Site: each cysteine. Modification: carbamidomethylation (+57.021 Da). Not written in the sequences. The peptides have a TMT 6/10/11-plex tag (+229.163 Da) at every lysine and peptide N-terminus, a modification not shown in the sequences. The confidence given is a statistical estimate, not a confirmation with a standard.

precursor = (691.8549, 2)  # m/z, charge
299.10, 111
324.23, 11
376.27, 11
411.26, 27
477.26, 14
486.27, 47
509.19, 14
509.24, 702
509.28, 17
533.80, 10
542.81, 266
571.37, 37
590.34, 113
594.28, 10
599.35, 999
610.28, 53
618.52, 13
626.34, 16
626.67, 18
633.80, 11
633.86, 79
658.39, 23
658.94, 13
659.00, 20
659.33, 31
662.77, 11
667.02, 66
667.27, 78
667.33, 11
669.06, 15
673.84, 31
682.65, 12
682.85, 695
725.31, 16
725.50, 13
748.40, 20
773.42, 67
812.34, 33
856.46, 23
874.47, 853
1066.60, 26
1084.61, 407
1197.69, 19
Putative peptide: IDLSDTPLLS(+79.97), 99%
PTMs: phosphorylation on S10 | Molecular formula: C55[13C]4H101N11[15N]O23P | Calculated mass: 1381.6945 Da | Intensity explained: 61% | Bond coverage: 6 of 9 | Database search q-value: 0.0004 | From protein: Glideosome-associated protein 45 (GAP45, Q8I5I8) | Protein positions: 195-204 | Measured neutral mass: 1381.695 Da | Order not shown by the fragments: I1-L3, P7-L8
Peak identities:
- y2, 299.10
- internal PLL, 324.23
- y4-H3PO4, 411.26
- y4, 509.24
- b3, 571.37
- y5, 610.28
- b4, 658.39
- parent-H2O(2+), 682.85
- y6, 725.31
- b5, 773.42
- y7, 812.34
- b6-H2O, 856.46
- b6, 874.47
- b8-H2O, 1066.60
- b8, 1084.61
- b9, 1197.69

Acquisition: Taxonomy: Plasmodium falciparum 3D7. The sample: strain: 3D7 DiCre PP7-HA:loxP; material: schizonts (saponin-lysed parasite pellet); medium: RPMI 1640 with Albumax II in human erythrocytes; extract: SMOAC phosphopeptide enrichment, basic reversed-phase fractionation; tmt channels: vehicle (DMSO) vs rapamycin-induced PP7 disruption, 5 each; fraction: fraction 4. The proteins had been digested by trypsin. The mass spectrometer used was Orbitrap Eclipse, with CID as the fragmentation method.